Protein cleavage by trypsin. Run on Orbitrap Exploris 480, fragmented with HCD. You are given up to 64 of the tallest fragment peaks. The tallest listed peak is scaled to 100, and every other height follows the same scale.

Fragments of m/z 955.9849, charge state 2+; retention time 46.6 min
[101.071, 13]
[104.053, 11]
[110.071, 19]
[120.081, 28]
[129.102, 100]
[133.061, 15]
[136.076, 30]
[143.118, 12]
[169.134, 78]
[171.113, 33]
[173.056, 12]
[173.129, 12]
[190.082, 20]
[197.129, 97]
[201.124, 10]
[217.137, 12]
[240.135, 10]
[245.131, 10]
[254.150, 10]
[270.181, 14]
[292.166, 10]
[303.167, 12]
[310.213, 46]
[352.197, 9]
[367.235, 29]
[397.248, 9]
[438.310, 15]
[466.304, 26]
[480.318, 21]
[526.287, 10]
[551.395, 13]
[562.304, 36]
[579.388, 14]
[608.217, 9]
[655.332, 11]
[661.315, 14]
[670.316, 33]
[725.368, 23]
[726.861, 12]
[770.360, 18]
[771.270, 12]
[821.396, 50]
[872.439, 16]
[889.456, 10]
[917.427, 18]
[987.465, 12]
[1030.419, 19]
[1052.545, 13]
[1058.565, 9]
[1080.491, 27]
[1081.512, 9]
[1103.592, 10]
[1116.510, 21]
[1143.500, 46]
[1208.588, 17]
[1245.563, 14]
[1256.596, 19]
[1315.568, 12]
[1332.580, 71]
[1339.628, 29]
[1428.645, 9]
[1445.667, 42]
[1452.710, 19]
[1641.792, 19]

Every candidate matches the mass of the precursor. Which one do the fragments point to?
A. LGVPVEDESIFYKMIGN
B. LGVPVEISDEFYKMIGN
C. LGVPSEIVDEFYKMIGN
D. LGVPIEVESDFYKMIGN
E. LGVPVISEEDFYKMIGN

E, which is LGVPVISEEDFYKMIGN.

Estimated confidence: very strong, 99%
Ion assignments: 133.061 = y(1) +N | 190.082 = y(2) +G | 303.167 = y(3) +I | 562.304 = y(5) +KM | 725.368 = y(6) +Y | 872.439 = y(7) +F | 987.465 = y(8) +D | 1116.510 = y(9) +E | 1245.563 = y(10) +E | 1332.580 = y(11) +S | 1445.667 = y(12) +I | 1641.792 = y(14) +PV | 821.396 = y(14)++ | 171.113 = b(2) +LG | 270.181 = b(3) +V | 367.235 = b(4) +P | 466.304 = b(5) +V | 579.388 = b(6) +I | 173.056 = y(2)-NH3 | 1315.568 = y(11)-NH3 | 1428.645 = y(12)-NH3 | 143.118 = a(2) | 438.310 = a(5) | 551.395 = a(6) | 169.134 = int VP-CO | 173.129 = int IS-CO | 197.129 = int VP | 201.124 = int IS | 217.137 = int MI-CO | 245.131 = int MI | 254.150 = int GVP | 292.166 = int YK | 310.213 = int PVI | 397.248 = int PVIS | 526.287 = int PVISE | 655.332 = int PVISEE | 104.053 = immonium M | 120.081 = immonium F | 136.076 = immonium Y